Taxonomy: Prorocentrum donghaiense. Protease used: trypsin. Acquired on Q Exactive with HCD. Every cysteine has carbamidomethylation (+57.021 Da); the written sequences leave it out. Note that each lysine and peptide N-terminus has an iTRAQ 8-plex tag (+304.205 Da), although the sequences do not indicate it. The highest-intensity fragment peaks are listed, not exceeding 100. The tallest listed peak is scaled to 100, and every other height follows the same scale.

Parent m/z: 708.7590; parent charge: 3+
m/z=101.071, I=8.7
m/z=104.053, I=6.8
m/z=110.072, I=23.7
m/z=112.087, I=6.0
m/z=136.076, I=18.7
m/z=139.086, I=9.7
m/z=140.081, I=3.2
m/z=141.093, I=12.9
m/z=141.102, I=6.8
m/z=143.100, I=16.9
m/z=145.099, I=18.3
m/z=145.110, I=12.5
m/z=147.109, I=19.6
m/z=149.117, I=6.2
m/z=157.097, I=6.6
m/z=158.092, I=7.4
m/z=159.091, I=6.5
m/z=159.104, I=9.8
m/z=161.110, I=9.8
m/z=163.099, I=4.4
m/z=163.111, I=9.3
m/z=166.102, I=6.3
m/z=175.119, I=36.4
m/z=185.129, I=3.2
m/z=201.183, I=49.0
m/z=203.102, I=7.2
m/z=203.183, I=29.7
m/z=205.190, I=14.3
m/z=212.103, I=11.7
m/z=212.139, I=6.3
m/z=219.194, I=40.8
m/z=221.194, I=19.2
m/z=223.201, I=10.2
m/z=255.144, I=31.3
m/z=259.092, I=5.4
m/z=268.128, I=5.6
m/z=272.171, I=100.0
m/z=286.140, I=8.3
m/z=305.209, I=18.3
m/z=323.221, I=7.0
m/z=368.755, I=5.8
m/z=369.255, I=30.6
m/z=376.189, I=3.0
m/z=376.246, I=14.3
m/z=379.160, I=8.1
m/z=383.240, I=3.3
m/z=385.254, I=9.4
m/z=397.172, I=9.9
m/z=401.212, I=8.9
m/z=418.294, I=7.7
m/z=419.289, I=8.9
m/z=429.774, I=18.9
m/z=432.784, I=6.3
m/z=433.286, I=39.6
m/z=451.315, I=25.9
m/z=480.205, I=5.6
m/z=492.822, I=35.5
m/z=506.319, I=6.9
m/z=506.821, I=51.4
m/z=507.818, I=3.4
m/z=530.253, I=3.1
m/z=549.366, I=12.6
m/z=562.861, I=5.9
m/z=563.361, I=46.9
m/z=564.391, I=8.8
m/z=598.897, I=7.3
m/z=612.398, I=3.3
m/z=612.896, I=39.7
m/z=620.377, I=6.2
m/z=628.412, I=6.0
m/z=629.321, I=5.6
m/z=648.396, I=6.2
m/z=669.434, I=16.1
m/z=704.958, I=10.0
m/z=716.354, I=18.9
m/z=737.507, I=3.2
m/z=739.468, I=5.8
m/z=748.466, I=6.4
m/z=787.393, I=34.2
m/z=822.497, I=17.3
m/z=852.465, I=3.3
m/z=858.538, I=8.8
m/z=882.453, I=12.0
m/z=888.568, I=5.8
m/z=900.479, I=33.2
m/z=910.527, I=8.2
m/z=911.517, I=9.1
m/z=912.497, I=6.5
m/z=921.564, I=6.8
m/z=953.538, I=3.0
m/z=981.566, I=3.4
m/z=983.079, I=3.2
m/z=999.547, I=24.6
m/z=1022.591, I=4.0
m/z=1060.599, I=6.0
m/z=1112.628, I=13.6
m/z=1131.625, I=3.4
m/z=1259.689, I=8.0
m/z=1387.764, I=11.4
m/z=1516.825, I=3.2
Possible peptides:
* KQFLVLASVEEPR (0.99)
Modified residues: only the fixed ones | Chemical formula: C83[13C]14H162N24[15N]2O26 | Matched intensity: 46% | From protein: Uncharacterized protein (PCOR1329_LOCUS1933, A0ABN9PCZ0) | Position in protein: 72-84 | Order not shown by the fragments: none
Interpreted peaks: {"175.119": "y(1)", "272.171": "y(2)", "401.212": "y(3)", "530.253": "y(4)", "629.321": "y(5)", "716.354": "y(6)", "787.393": "y(7)", "900.479": "y(8)", "999.547": "y(9)", "1112.628": "y(10)", "1259.689": "y(11)", "1387.764": "y(12)", "737.507": "b(1)", "369.255": "b(1)++", "433.286": "b(2)++", "506.821": "b(3)++", "563.361": "b(4)++", "612.896": "b(5)++", "669.434": "b(6)++", "704.958": "b(7)++", "748.466": "b(8)++", "158.092": "y(1)-NH3", "255.144": "y(2)-NH3", "882.453": "y(8)-H2O", "739.468": "b(8)-H2O++", "185.129": "internal LA", "259.092": "internal EE", "101.071": "immonium Q", "112.087": "immonium R-NH3", "305.209": "whole tag"}